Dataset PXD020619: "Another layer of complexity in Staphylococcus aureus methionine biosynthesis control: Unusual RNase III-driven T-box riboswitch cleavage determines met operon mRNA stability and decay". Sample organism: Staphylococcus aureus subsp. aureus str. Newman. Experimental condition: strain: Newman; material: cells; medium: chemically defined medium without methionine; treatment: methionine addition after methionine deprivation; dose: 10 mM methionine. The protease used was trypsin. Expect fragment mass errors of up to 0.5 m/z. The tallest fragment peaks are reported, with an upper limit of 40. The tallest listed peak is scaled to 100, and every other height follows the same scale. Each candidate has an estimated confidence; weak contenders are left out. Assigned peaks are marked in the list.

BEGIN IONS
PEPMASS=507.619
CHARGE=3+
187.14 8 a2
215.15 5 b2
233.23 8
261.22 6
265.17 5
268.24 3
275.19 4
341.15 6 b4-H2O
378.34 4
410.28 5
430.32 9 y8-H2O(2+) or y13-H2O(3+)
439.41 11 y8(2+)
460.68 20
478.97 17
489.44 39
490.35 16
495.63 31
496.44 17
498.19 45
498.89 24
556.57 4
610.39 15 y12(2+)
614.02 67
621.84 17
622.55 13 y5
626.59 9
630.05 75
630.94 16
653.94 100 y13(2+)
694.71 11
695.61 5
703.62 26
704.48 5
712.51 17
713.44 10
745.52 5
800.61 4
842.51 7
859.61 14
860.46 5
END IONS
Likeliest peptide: TLSGGLDPASLHKPK, 0.80
Precursor neutral mass: 1519.835 Da